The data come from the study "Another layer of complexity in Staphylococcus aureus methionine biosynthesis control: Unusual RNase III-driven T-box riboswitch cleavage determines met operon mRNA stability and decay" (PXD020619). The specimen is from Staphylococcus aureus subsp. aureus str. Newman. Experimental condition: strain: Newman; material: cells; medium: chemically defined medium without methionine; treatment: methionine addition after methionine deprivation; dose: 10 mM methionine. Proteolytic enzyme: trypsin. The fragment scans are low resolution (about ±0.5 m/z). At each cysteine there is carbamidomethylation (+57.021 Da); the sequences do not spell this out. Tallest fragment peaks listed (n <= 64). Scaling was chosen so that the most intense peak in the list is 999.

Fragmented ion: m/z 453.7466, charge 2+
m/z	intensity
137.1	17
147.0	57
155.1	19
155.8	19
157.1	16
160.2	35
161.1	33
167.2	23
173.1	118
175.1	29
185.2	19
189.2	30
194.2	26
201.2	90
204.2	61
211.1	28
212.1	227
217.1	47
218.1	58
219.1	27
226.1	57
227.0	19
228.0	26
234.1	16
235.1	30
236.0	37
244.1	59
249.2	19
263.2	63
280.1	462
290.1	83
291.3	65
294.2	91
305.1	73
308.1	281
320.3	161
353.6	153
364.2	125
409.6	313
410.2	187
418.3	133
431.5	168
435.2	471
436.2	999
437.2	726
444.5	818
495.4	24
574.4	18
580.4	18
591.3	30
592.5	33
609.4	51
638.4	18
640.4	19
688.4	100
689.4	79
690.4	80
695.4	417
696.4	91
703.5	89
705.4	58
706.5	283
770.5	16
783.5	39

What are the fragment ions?
| m/z | ion |
|---|---|
| 212.1 | y2 +GK(+8) |
| 592.5 | y5 +EK(+8)D |
| 706.5 | y6 +N |
| 410.2 | y7++ +I |
| 201.2 | b2 +SI |
| 580.4 | b5 +NEK(+8) |
| 695.4 | b6 +D |
| 194.2 | y2-H2O |
| 688.4 | y6-H2O |
| 173.1 | a2 |
| 696.4 | b6 isotope |

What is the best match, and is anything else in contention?
1. SINEK(+8)DGK(+8) (99%)

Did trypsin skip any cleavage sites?
None present.